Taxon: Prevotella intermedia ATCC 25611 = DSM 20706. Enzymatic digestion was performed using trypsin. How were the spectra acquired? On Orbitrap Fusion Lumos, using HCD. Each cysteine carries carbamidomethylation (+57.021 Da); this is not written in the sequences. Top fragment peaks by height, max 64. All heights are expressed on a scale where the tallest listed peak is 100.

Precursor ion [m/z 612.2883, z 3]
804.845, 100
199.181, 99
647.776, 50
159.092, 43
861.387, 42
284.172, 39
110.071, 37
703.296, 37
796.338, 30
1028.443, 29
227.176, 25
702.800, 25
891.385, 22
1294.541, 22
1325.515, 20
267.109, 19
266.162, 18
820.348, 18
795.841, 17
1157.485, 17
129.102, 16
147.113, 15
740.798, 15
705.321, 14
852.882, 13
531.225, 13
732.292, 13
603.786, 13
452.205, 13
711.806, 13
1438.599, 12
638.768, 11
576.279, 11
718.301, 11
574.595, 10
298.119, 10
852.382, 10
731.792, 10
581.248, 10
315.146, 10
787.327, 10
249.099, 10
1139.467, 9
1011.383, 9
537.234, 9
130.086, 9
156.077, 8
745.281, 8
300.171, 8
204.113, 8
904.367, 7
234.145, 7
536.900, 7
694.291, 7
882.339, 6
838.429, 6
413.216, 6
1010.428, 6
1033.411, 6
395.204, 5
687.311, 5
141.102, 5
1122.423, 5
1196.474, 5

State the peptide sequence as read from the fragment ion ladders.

The neutral mass is 1833.843 Da for the 3+ precursor at m/z 612.2883.

Here is the y series, read from the C-terminus and starting from water plus a proton (19.018):
y1 147.113: +128.095 = K
y2 284.172: +137.059 = H
y3 413.216: +129.044 = E
y4 576.279: +163.063 = Y
y5 705.321: +129.042 = E
y6 820.348: +115.027 = D
y7 891.385: +71.037 = A
y8 1028.443: +137.058 = H
y9 1157.485: +129.042 = E
y10 1294.541: +137.056 = H
What remains between the final y ion and the whole peptide (MH+)? 540.31 = residues left unassigned

Combined: [540.31]HEHADEYEHK. These steps give only the mass of each gap.

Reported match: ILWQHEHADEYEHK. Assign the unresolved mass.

540.31 = ILWQ (calculated 540.306)
Whole peptide: calculated 1833.843 Da, measured 1833.843.

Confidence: firm
Ion assignments: imm H at 110.07 | y(1)-18 at 129.10 | y(1)-17 at 130.09 | y(1) at 147.11 | imm W at 159.09 | a(2) at 199.18 | b(2) at 227.18 | internal HE-18 at 249.10 | y(2)-18 at 266.16 | internal HE at 267.11 | y(2) at 284.17 | internal LW at 300.17 | internal WQ at 315.15 | y(3)-18 at 395.20 | y(3) at 413.22 | internal WQH at 452.21 | y(12)^3+ at 536.90 | y(12)^3+ iso1 at 537.23 | y(13)^3+ at 574.60 | y(4) at 576.28 | internal WQHE at 581.25 | y(10)-18^2+ at 638.77 | y(10)^2+ at 647.78 | y(5)-18 at 687.31 | y(11)-18^2+ at 702.80 | y(11)-17^2+ at 703.30 | y(5) at 705.32 | y(11)^2+ at 711.81 | y(12)-18^2+ at 795.84 | y(12)-17^2+ at 796.34 | y(12)^2+ at 804.85 | y(6) at 820.35 | y(13)-18^2+ at 852.38 | y(13)-17^2+ at 852.88 | y(13)^2+ at 861.39 | y(7) at 891.39 | y(8)-18 at 1010.43 | y(8) at 1028.44 | y(9)-18 at 1139.47 | y(9) at 1157.49 | y(10) at 1294.54